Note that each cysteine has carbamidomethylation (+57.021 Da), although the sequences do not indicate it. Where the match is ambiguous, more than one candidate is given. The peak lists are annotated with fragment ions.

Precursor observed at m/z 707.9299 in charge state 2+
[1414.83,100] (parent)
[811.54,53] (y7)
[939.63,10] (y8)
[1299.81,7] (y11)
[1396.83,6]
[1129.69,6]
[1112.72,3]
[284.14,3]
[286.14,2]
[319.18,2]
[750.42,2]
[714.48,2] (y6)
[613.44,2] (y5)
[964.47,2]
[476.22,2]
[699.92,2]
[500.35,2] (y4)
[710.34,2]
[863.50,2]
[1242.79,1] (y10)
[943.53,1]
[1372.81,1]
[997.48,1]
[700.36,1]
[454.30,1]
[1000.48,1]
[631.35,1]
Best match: DGIW(+3.99)KPTLVILR
Probability: 90%
Other candidates: nothing close
Modified residues: oxidation to kynurenine on W4
Monoisotopic mass: 1413.8344 Da
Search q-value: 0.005
Precursor neutral mass: 1413.845 Da

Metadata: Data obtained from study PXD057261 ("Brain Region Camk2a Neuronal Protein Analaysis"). Taxonomy: Mus musculus. Brain tissue sonicated in urea/SDS lysis buffer, lipid and nucleic acid removal, pre-clearing, enrichment of azide-labelled proteins on DBCO agarose beads, digestion, desalting; nanoElute C18 25 cm, 32 min gradient, timsTOF Pro DDA-PASEF. For digestion, trypsin was used. Spectrometer: timsTOF Pro.